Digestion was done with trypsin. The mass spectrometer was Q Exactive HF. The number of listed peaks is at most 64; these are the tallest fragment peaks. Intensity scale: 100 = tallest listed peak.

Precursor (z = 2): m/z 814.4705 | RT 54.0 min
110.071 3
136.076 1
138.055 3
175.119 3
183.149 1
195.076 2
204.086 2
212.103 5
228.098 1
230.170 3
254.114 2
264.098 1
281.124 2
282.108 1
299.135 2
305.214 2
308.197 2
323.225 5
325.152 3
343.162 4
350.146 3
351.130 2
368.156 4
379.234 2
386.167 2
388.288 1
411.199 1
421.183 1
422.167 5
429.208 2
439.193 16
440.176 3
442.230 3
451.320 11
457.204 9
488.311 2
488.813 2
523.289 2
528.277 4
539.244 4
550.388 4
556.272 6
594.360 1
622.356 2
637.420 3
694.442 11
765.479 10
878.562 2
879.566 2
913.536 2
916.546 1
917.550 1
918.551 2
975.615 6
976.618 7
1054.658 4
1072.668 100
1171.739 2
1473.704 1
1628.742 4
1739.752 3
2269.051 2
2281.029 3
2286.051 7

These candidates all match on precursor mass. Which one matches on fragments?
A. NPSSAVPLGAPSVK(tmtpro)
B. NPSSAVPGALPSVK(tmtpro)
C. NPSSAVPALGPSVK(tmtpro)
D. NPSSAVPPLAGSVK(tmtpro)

D, peptide NPSSAVPPLAGSVK(tmtpro). For the b and y ions, the match counts are 12 for A, 12 for B, 12 for C and 15 for D.

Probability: 99%
Ions assigned:
451.32 y(1)
550.39 y(2)
637.42 y(3)
694.44 y(4)
765.48 y(5)
878.56 y(6)
975.62 y(7)
488.31 y(7) 2+
1072.67 y(8)
1171.74 y(9)
212.10 b(2)
299.14 b(3)
386.17 b(4)
457.20 b(5)
556.27 b(6)
1054.66 y(8)-H2O
195.08 b(2)-NH3
281.12 b(3)-H2O
282.11 b(3)-NH3
368.16 b(4)-H2O
439.19 b(5)-H2O
440.18 b(5)-NH3
539.24 b(6)-NH3
429.21 a(5)
528.28 a(6)
308.20 PPL internal
343.16 PSSA internal
379.23 PPLA internal
442.23 PSSAV internal
523.29 PPLAGS internal
305.21 intact tag
488.81 y(7) 2+ isotope
879.57 y(6) isotope